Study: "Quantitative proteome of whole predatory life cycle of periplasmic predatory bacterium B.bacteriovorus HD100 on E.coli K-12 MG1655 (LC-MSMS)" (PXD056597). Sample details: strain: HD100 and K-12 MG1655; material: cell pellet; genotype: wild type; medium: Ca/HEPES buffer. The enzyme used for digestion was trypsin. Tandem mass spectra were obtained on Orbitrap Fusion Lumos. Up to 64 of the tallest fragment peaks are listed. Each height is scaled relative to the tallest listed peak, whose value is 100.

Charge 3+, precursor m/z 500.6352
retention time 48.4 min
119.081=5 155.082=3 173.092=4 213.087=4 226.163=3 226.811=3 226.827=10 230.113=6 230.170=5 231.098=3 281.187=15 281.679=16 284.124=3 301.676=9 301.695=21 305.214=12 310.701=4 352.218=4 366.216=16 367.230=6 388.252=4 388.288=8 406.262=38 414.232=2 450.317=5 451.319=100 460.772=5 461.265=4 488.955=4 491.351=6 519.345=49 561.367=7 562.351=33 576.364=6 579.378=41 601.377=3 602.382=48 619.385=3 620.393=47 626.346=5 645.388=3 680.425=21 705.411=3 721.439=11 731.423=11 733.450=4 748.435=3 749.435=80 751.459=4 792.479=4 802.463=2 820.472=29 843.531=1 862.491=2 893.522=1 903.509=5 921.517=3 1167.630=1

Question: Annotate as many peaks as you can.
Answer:
m/z 155.082: internal-AT-H2O
m/z 173.092: internal-AT
m/z 213.087: internal-TE-H2O
m/z 226.163: y1^2
m/z 230.113: internal-TQ
m/z 231.098: internal-TE
m/z 281.679: y2-NH3^2
m/z 305.214: whole tag
m/z 367.230: y4-H2O^2
m/z 406.262: b1
m/z 451.319: y1
m/z 491.351: a2
m/z 519.345: b2
m/z 561.367: y2-H2O
m/z 562.351: y2-NH3
m/z 579.378: y2
m/z 602.382: b3-H2O
m/z 620.393: b3
m/z 680.425: y3
m/z 721.439: a4
m/z 731.423: b4-H2O
m/z 733.450: y4-H2O
m/z 749.435: b4
m/z 751.459: y4
m/z 792.479: a5
m/z 802.463: b5-H2O
m/z 820.472: b5
m/z 862.491: y5-H2O
m/z 893.522: a6
m/z 903.509: b6-H2O
m/z 921.517: b6

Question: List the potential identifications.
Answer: [+304.2071]-TLTEATQK[+304.2071]
Probability: 99%

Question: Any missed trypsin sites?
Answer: None were missed.